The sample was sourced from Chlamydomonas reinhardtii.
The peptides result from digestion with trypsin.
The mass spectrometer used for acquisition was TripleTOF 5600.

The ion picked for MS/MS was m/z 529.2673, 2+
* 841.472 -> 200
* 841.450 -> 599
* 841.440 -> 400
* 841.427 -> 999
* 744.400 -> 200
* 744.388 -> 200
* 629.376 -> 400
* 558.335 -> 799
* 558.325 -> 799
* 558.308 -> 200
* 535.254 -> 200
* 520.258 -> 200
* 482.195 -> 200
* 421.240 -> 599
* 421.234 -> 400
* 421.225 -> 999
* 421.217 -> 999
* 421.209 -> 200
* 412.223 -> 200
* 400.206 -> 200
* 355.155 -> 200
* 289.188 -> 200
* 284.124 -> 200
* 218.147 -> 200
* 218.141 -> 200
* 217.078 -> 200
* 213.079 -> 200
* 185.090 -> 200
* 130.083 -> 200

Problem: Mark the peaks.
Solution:
y2+	218.147
y3+	289.188
y6+	558.325
y8+	744.388
y9+	841.440
y9++	421.225
b2+	217.078
y9-H2O++	412.223
precursor-H2O++	520.258
internal-PDA	284.124

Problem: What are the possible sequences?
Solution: DTPDAPATAAK, probability 0.99

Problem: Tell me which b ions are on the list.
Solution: b2.